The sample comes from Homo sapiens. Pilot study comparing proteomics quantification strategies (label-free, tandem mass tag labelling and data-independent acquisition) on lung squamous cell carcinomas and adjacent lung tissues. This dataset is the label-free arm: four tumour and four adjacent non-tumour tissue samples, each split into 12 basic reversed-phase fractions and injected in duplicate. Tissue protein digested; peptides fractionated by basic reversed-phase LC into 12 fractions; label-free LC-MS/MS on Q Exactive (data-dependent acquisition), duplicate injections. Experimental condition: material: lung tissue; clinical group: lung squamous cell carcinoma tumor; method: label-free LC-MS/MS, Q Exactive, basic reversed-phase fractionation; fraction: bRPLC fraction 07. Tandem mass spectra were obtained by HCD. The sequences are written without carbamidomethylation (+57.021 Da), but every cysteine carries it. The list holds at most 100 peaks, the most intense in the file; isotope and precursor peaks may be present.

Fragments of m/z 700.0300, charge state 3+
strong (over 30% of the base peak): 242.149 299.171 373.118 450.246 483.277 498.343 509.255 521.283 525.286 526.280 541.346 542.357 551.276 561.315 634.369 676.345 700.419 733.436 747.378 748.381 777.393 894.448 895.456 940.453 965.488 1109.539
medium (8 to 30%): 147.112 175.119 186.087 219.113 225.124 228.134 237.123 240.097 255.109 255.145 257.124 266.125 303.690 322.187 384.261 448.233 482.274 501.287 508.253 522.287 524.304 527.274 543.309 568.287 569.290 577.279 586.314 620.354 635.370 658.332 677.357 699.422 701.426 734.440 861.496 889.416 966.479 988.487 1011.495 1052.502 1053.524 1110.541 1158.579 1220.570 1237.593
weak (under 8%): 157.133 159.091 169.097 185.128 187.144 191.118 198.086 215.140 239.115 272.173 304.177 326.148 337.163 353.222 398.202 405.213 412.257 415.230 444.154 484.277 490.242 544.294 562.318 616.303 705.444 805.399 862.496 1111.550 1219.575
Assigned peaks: 237.123 y2 +FA; 405.213 y4 +PA; 561.315 y5 +R; 676.345 y6 +D; 747.378 y7 +A; 894.448 y8 +F; 965.488 y9 +A; 1109.539 y11 +GS; 1237.593 y12 +Q; 185.128 b2 +AI; 322.187 b3 +H; 450.246 b4 +Q; 521.283 b5 +A; 634.369 b6 +L; 733.436 b7 +V; 861.496 b8 +Q; 219.113 y2-H2O; 544.294 y5-NH3; 658.332 y6-H2O; 1219.575 y12-H2O; 1220.570 y12-NH3; 304.177 b3-H2O; 157.133 a2; 705.444 a7; 337.163 int. HQA; 412.257 int. QALV; 490.242 int. FADR; 522.287 b5 iso1; 562.318 y5 iso1; 635.370 b6 iso1; 734.440 b7 iso1; 748.381 y7 iso1; 862.496 b8 iso1; 895.456 y8 iso1; 1110.541 y11 iso1; 1111.550 y11 iso2
What it could be: {"AIHQALVQQGSAFADRPAFA": "high"}
Bond coverage: 15 of 19 | Source protein: Cytochrome P450 1B1 (CYP1B1, Q16678) | Order taken from the database: A1-I2, G10-S11, P17-A18, F19-A20